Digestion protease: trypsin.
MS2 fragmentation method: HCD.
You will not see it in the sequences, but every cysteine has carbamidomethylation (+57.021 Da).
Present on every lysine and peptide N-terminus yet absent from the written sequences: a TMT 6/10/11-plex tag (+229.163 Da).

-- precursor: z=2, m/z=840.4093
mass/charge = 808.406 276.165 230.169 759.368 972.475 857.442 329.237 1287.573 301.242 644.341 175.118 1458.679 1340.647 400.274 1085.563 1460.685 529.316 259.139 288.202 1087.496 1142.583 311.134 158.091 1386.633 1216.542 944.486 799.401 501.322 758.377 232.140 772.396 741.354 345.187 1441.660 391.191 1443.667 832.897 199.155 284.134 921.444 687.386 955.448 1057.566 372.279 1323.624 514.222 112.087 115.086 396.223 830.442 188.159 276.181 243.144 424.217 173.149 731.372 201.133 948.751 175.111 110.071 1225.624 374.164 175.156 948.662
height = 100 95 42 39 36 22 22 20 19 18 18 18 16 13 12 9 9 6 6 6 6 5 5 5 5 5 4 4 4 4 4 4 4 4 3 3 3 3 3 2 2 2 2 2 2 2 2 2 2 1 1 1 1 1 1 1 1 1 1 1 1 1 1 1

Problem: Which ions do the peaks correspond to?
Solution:
| m/z | ion |
|---|---|
| 175.118 | y1 +R |
| 276.165 | y2 +T |
| 391.191 | y3 +D |
| 921.444 | y8 |
| 329.237 | b1 +V |
| 400.274 | b2 +A |
| 529.316 | b3 +E |
| 644.341 | b4 +D |
| 759.368 | b5 +D |
| 972.475 | b7 +VN |
| 1085.563 | b8 +L |
| 1142.583 | b9 +G |
| 158.091 | y1-17 |
| 259.139 | y2-17 |
| 374.164 | y3-17 |
| 758.377 | y7-64 |
| 857.442 | y8-64 |
| 1087.496 | y10-64 |
| 1216.542 | y11-64 |
| 1287.573 | y12-64 |
| 741.354 | b5-18 |
| 955.448 | b7-17 |
| 1225.624 | b10-64 |
| 1340.647 | b11-64 |
| 1386.633 | b11-18 |
| 301.242 | a1 |
| 372.279 | a2 |
| 501.322 | a3 |
| 731.372 | a5 |
| 944.486 | a7 |
| 1057.566 | a8 |
| 808.406 | parent-64^2+ |
| 112.087 | imm. R-17 |
| 230.169 | cleaved tag |

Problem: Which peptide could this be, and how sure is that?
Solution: VAEDDVNLGM[+15.9949]DTR (confidence 0.99)

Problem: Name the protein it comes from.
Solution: Calponin-homology (CH) domain-containing protein (CHLRE_17g704300v5, A0A2K3CP55), residues 576 to 588.

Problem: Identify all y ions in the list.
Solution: y1, y2, y3 and y8.

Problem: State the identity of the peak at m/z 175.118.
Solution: At m/z 175.118 the ion is y1, which denotes the last residue (R), charge 1+.